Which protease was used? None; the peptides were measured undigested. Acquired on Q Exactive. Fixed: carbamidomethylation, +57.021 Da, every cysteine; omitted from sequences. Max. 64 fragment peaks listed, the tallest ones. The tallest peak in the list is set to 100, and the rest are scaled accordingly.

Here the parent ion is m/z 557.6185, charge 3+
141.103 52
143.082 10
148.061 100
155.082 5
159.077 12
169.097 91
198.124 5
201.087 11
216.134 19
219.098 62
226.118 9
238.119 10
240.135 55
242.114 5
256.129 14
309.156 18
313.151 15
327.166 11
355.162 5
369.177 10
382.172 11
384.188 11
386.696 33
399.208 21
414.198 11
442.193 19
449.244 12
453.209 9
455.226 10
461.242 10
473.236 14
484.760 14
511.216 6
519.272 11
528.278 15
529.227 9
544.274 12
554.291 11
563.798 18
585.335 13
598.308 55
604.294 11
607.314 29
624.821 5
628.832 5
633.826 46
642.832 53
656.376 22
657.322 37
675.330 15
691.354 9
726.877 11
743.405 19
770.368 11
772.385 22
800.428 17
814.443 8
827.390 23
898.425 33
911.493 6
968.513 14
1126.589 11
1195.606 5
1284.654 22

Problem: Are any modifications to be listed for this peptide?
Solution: No modifications to list.

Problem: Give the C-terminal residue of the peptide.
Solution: Glutamate, written E.

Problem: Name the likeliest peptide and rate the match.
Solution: KADKAAASGPASASAPAAE
Probability: 99%
Close rivals: n/a

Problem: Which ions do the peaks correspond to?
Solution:
148.061 → y1
169.097 → internal PA
219.098 → y2
598.308 → b14-18^2
240.135 → internal APA
642.832 → b15^2
141.103 → internal PA-28
633.826 → b15-18^2
607.314 → b14^2
656.376 → b7
1284.654 → b15
743.405 → b8
563.798 → b13^2
800.428 → b9
528.278 → b12^2
313.151 → internal ASGP
256.129 → internal PAS
484.760 → b11^2
968.513 → b11
585.335 → b6
449.244 → b10^2
159.077 → internal AS
519.272 → b12-18^2
1126.589 → b13
327.166 → internal PASA
201.087 → y2-18
414.198 → internal PASAS
726.877 → b17^2
238.119 → internal PAS-18
143.082 → internal AA
369.177 → y4-18
226.118 → internal GPA
691.354 → b16^2
1195.606 → b14-18
242.114 → internal SGP
155.082 → internal GP

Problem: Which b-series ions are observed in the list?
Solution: b6, b7, b8, b9, b10, b11, b12, b13, b14, b15, b16 and b17.